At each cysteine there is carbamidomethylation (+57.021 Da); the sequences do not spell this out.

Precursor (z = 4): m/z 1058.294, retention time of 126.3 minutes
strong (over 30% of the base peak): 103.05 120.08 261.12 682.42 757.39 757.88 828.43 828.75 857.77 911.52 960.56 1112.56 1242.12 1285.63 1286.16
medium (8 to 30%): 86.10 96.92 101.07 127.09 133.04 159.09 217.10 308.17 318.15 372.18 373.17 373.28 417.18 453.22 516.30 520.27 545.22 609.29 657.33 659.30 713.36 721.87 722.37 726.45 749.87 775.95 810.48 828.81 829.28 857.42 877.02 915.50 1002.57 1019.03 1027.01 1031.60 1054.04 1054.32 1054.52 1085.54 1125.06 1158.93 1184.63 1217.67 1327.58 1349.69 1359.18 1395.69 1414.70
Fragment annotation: 86.10 (L/I immonium) | 120.08 (F immonium) | 159.09 (W immonium) | 261.12 (int PY) | 372.18 (int LEE) | 373.17 (int GISD) | 373.28 (y3) | 516.30 (y11²⁺) | 682.42 (b6) | 713.36 (b12-NH3²⁺) | 721.87 (b12²⁺) | 722.37 (b12²⁺ iso1) | 726.45 (y8) | 757.39 (b13²⁺) | 810.48 (b7) | 828.43 (y23³⁺) | 828.75 (y23³⁺ iso1) | 857.42 (y24³⁺) | 911.52 (b8) | 960.56 (y10) | 1027.01 (y19²⁺) | 1031.60 (y11) | 1054.04 (precursor-NH3⁴⁺) | 1054.52 (b9-NH3) | 1184.63 (b10) | 1217.67 (y12) | 1242.12 (y23²⁺) | 1285.63 (y24²⁺) | 1359.18 (y25²⁺)
Best candidate: LIGK(carb)NIQTCLEEAFSPYGISDWNSVFWAPHPGGAAIIK
ID confidence: very weak, 25%
Alternatives: (carb)-LIGKNIQTCLEEAFSPYGISDWNSVFWAPHPGGAAIIK (very weak, 10%)
Measured neutral mass: 4229.147 Da

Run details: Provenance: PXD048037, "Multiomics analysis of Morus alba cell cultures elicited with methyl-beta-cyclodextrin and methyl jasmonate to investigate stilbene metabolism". Sample: Morus alba. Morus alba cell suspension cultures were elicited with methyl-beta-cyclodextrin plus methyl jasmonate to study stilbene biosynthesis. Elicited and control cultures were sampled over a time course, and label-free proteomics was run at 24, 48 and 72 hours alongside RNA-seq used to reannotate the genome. The protease used was trypsin. For these measurements the instrument was 6550 iFunnel Q-TOF LC/MS and fragmentation was done by CID.